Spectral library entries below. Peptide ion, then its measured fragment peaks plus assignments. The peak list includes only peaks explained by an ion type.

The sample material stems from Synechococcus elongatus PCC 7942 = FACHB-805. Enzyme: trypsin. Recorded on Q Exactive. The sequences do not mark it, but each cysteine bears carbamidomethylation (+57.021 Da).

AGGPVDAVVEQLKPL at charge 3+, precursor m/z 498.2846
101.071:0.196 [a2]
102.055:0.243 [Imm-E]
129.066:0.182 [b2]
132.102:0.049 [y1]
186.087:0.041 [b3]
212.103:0.086 [int. GGP]
229.154:1.000 [y2]
254.149:0.053 [int. GPV]
286.139:0.073 [int. VDA]
311.171:0.084 [int. GGPV]
312.155:0.228 [int. PVD]
353.181:0.059 [int. EQL-H2O]
354.213:0.083 [a5]
357.176:0.235 [int. VEQ]
357.249:0.215 [y3]
369.177:0.127 [int. GPVD]
371.193:0.093 [int. EQL]
382.208:0.066 [b5]
383.191:0.094 [int. PVDA]
470.260:0.052 [int. VEQL]
470.332:0.061 [y4]
479.225:0.175 [b6-H2O]
540.276:0.057 [a7]
550.261:0.072 [b7-H2O]
568.272:0.178 [b7]
581.366:0.039 [y5-NH3]
667.339:0.096 [b8]
727.432:0.060 [y6]
ID confidence: 99%

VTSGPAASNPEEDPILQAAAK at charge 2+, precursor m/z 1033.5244
129.102:0.142 [y1-H2O]
141.102:0.118 [int. PA-CO]
147.113:0.201 [y1]
155.081:0.154 [int. GP]
169.097:0.233 [int. PA]
183.113:0.084 [b2-H2O]
183.149:0.107 [int. PI-CO]
201.123:0.084 [b2]
211.144:0.108 [int. PI]
218.150:0.194 [y2]
224.103:0.116 [int. SGP-H2O]
226.118:0.212 [int. GPA]
227.103:0.118 [int. PE]
240.134:0.176 [int. PAA]
242.113:0.166 [int. SGP]
242.150:0.127 [int. LQ]
289.187:0.222 [y3]
297.155:0.167 [int. GPAA]
313.150:0.204 [int. SGPA]
324.228:0.093 [int. PIL]
327.165:0.157 [b4-H2O]
356.144:0.087 [int. PEE]
360.224:0.302 [y4]
441.209:0.108 [int. PAASN]
452.286:0.153 [int. PILQ]
471.172:0.381 [int. PEED]
471.254:0.134 [y5-NH3]
488.281:0.242 [y5]
495.256:0.119 [b6-H2O]
513.267:0.091 [b6]
523.325:0.106 [int. PILQA]
566.294:0.109 [b7-H2O]
584.303:0.091 [b7]
594.362:0.100 [int. PILQAA]
601.367:0.305 [y6]
641.335:0.081 [y12^2]
811.502:0.818 [y8]
926.530:0.182 [y9]
1055.570:0.089 [y10]
1281.667:1.000 [y12]
1395.714:0.169 [y13]
1482.743:0.243 [y14]
1553.789:0.093 [y15]
1554.786:0.111 [y15 iso1]
ID confidence: 99%

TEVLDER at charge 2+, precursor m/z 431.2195
102.055:0.118 [Imm-E]
158.092:0.065 [y1-NH3]
175.119:0.329 [y1]
201.123:0.089 [int. EV-CO]
203.102:0.875 [a2]
229.118:0.039 [int. EV]
231.097:0.567 [b2]
245.076:0.043 [int. DE]
287.134:0.075 [y2-NH3]
304.161:1.000 [y2]
402.162:0.065 [y3-NH3]
419.188:0.137 [y3]
515.244:0.040 [y4-NH3]
532.272:0.246 [y4]
631.340:0.457 [y5]
760.380:0.054 [y6]
ID confidence: 99%

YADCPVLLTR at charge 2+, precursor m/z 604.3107
133.043:0.102 [Imm-C(cam)]
136.076:1.000 [Imm-Y]
159.076:0.037 [int. AD-CO]
169.133:0.070 [int. PV-CO]
175.119:0.139 [y1]
187.071:0.025 [int. AD]
197.128:0.091 [int. PV]
207.113:0.406 [a2]
235.107:0.209 [b2]
248.070:0.029 [int. DC-CO]
259.140:0.035 [y2-NH3]
276.065:0.066 [int. DC]
276.166:0.068 [y2]
310.212:0.076 [int. PVL]
347.101:0.026 [int. ADC]
349.731:0.039 [y6^2]
350.134:0.152 [b3]
357.158:0.042 [int. CPV]
389.251:0.067 [y3]
502.335:0.116 [y4]
601.404:0.058 [y5]
698.455:0.529 [y6]
858.485:0.192 [y7]
973.513:0.207 [y8]
1044.549:0.092 [y9]
ID confidence: 99%

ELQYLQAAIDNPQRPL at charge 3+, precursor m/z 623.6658
101.071:0.834 [Imm-Q]
102.055:0.112 [a1]
112.087:0.080 [Imm-R-NH3]
136.076:0.312 [Imm-Y]
157.133:0.198 [int. AI-CO]
185.128:0.211 [int. AI]
200.103:0.126 [int. QA]
201.123:0.114 [int. ID-CO]
215.139:0.466 [a2]
225.123:0.327 [b2-H2O]
226.118:0.135 [int. PQ]
229.118:0.162 [int. ID]
229.155:0.346 [y2]
242.150:0.489 [int. LQ]
243.134:0.119 [b2]
249.159:0.129 [int. YL-CO]
264.134:0.102 [int. QY-CO]
271.140:0.080 [int. QAA]
277.154:0.081 [int. YL]
292.129:0.123 [int. QY]
305.687:0.265 [y5^2]
313.187:0.086 [int. LQA]
353.181:0.614 [b3-H2O]
371.192:0.239 [b3]
382.219:0.203 [int. PQR]
385.255:0.193 [y3]
405.213:0.158 [int. LQY]
513.314:0.179 [y4]
516.245:0.262 [b4-H2O]
534.256:0.104 [b4]
610.366:1.000 [y5]
629.329:0.089 [b5-H2O]
647.338:0.066 [b5]
724.411:0.418 [y6]
839.436:0.423 [y7]
846.429:0.073 [b7]
952.520:0.170 [y8]
1023.557:0.110 [y9]
1094.595:0.086 [y10]
ID confidence: 99%

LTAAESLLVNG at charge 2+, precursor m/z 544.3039
172.071:0.160 [y2-H2O]
173.056:1.000 [y2-NH3]
187.144:0.351 [a2]
190.082:0.771 [y2]
197.128:0.415 [b2-H2O]
215.139:0.306 [b2]
244.129:0.131 [int. TAA]
268.166:0.154 [b3-H2O]
270.108:0.101 [int. AES-H2O]
272.124:0.306 [y3-NH3]
286.176:0.088 [b3]
288.119:0.090 [int. AES]
296.197:0.138 [int. SLL-H2O]
314.207:0.176 [int. SLL]
359.155:0.082 [int. AAES]
373.171:0.098 [int. TAAE]
486.255:0.092 [b5]
555.276:0.222 [b6-H2O]
573.285:0.113 [b6]
585.323:0.092 [y6-NH3]
668.360:0.254 [b7-H2O]
686.371:0.157 [b7]
ID confidence: 99%